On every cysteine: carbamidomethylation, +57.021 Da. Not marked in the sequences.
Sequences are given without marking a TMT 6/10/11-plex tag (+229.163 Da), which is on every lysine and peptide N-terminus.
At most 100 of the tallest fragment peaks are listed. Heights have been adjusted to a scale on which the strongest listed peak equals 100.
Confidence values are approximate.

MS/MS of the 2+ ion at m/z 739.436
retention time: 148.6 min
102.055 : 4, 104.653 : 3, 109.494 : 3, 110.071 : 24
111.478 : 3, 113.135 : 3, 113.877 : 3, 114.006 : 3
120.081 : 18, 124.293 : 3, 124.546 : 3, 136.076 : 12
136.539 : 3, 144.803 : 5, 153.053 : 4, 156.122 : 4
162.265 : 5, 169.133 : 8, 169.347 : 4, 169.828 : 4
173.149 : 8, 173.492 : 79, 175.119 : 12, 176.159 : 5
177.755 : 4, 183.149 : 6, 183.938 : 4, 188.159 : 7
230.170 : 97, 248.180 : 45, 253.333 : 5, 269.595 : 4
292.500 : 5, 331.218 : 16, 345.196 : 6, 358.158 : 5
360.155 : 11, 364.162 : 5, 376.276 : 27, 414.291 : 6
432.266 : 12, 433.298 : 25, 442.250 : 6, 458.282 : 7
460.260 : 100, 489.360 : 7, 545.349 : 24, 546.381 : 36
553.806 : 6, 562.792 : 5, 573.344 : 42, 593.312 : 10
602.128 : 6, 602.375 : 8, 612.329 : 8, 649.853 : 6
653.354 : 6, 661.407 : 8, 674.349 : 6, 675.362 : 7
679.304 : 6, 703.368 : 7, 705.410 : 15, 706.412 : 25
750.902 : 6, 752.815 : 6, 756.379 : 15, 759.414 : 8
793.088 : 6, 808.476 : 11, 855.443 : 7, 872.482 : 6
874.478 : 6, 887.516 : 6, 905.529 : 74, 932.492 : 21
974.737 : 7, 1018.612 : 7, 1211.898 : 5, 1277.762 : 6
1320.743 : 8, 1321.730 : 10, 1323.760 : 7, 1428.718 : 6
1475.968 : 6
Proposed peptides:
#1 TEIPFDLGK: 99%
Mods: only the fixed ones
Calculated mass: 1476.8594 Da
Share of listed intensity explained: 49%
Bond coverage: 8 of 8
Precursor neutral mass: 1476.857 Da
Matched peaks: immonium E at 102.055 | immonium F at 120.081 | intact tag at 230.170 | b1 at 331.218 | int(PFD) at 360.155 | y1 at 376.276 | a2 at 432.266 | y2 at 433.298 | b2-H2O at 442.250 | b2 at 460.260 | a3 at 545.349 | y3 at 546.381 | b3 at 573.344 | y4 at 661.407 | y5 at 808.476 | y6-H2O at 887.516 | y6 at 905.529 | b6 at 932.492 | y7 at 1018.612

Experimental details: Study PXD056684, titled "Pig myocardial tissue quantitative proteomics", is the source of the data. Sampled organism(s): Sus scrofa domesticus. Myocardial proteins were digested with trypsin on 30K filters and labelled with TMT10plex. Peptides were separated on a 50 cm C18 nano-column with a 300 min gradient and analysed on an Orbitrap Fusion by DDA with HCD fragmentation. Digest: trypsin. Instrument: Orbitrap Fusion (fragmentation by HCD).